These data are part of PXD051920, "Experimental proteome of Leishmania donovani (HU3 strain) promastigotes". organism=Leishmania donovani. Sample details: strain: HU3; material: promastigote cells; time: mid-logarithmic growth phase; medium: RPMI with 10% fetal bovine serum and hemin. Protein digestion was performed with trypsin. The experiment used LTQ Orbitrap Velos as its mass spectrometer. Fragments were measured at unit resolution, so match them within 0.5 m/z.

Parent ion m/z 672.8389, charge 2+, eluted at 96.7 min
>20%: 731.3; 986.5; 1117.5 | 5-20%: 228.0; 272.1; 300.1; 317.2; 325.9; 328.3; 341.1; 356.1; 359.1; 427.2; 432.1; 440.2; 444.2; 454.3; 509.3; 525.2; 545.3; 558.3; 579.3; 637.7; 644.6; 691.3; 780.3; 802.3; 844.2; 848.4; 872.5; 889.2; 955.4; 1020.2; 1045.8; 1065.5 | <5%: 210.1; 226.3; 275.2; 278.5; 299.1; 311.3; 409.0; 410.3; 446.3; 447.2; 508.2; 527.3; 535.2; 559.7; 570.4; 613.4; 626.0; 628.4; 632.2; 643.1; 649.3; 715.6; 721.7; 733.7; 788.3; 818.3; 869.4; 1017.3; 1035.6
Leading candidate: QVMPSAADLDAAR
How sure: very strong
Formula: C55H93N17O20S
Backbone bonds with an ion: 7 of 12
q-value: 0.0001
Observed mass: 1343.663 Da
Peaks accounted for:
* 317.2 = y3+
* 432.1 = y4+
* 545.3 = y5+
* 731.3 = y7+
* 802.3 = y8+
* 986.5 = y10+
* 1117.5 = y11+
* 228.0 = b2+
* 359.1 = b3+
* 299.1 = y3-H2O+
* 300.1 = y3-NH3+
* 527.3 = y5-H2O+
* 872.5 = y9-NH3+
* 210.1 = b2-H2O+
* 341.1 = b3-H2O+
* 525.2 = b5-H2O+